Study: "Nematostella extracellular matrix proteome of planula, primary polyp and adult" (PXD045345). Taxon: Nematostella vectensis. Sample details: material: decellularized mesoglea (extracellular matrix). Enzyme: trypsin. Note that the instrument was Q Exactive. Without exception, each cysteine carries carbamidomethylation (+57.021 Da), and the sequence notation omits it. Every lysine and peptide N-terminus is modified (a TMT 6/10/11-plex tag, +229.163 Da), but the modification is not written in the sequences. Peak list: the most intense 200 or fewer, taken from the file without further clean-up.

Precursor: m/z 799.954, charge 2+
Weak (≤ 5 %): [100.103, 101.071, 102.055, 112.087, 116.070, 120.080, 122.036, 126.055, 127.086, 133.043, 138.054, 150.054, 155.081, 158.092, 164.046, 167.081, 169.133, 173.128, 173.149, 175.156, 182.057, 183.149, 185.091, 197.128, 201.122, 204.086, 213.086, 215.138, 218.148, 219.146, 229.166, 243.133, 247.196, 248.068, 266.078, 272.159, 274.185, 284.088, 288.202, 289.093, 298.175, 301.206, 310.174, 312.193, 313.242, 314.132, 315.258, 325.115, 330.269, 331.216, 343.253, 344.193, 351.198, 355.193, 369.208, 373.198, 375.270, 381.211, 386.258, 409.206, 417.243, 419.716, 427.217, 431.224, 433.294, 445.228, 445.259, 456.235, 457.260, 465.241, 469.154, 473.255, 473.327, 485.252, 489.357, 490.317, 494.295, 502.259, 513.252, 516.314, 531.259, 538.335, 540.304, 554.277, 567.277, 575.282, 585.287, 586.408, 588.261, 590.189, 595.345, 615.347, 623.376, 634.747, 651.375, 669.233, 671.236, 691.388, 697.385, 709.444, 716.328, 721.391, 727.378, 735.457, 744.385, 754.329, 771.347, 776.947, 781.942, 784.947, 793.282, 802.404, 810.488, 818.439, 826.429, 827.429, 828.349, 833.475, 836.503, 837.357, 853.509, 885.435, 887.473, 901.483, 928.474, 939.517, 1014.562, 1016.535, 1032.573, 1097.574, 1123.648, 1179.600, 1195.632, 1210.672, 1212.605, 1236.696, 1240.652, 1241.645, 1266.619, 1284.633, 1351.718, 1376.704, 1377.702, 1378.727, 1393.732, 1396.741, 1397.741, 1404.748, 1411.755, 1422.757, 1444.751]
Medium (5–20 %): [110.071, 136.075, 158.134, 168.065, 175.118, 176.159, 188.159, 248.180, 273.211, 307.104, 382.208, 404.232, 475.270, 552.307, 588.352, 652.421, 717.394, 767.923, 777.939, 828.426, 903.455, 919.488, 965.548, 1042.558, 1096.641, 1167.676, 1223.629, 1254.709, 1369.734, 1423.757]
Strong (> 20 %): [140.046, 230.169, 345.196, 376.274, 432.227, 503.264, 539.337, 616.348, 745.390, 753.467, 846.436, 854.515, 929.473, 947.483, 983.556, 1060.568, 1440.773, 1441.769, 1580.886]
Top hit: DSALETTIYK (99%)
Monoisotopic mass: 1597.8969 Da; Matched intensity: 60%; Backbone bonds with an ion: 9 of 9; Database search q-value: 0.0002; Organism: Nematostella vectensis; Measured neutral mass: 1597.893 Da; Order not shown by the fragments: none
Assigned peaks: 102.055 imm E | 136.075 imm Y | 197.128 internal TI-H2O | 215.138 internal TI | 230.169 tag ion | 243.133 internal LE | 272.159 internal SAL | 345.196 b1 | 376.274 y1 | 404.232 a2 | 432.227 b2 | 445.228 internal LETT | 475.270 a3 | 485.252 b3-H2O | 503.264 b3 | 539.337 y2 | 588.352 a4 | 616.348 b4 | 652.421 y3 | 717.394 a5 | 727.378 b5-H2O | 735.457 y4-H2O | 745.390 b5 | 753.467 y4 | 818.439 a6 | 828.426 b6-H2O | 836.503 y5-H2O | 846.436 b6 | 854.515 y5 | 919.488 a7 | 929.473 b7-H2O | 947.483 b7 | 965.548 y6-H2O | 983.556 y6 | 1032.573 a8 | 1042.558 b8-H2O | 1060.568 b8 | 1096.641 y7 | 1167.676 y8 | 1195.632 a9 | 1223.629 b9 | 1236.696 y9-H2O | 1254.709 y9